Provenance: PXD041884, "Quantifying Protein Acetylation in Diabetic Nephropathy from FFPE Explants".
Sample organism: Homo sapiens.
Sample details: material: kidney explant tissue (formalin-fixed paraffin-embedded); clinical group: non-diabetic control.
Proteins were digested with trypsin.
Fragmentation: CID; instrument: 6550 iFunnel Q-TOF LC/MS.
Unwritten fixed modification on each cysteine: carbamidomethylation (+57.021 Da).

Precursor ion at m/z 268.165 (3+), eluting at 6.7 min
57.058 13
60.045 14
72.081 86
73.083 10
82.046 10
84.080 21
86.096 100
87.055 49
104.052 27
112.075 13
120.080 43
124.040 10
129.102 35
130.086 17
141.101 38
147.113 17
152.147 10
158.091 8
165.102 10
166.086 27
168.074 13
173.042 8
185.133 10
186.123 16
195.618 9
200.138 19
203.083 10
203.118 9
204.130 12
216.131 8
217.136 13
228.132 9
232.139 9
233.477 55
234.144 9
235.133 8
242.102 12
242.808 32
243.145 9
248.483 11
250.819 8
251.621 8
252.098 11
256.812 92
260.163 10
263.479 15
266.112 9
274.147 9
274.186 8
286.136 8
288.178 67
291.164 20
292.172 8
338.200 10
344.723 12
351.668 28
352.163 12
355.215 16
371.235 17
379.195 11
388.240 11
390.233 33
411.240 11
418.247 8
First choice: NLGKVGSK (0.99)
Modifications: none
Theoretical neutral mass: 801.4709 Da
Matched intensity: 42%
Bond coverage: 6 of 7
Protein: Albumin (ALB, P02768)
Organism: Homo sapiens
Precursor neutral mass: 801.473 Da
Order not fixed by the main ion series: G3-K4
Interpreted peaks: immonium S 60.045; immonium V 72.081; immonium V isotope 73.083; immonium K-NH3 84.080; immonium L/I 86.096; a1 87.055; y1-H2O 129.102; y1-NH3 130.086; y1 147.113; y4 2+ 195.618; a2 200.138; y2-H2O 216.131; b2 228.132; y2 234.144; y6 2+ 288.178; y3 291.164; y7 2+ 344.723; y4 390.233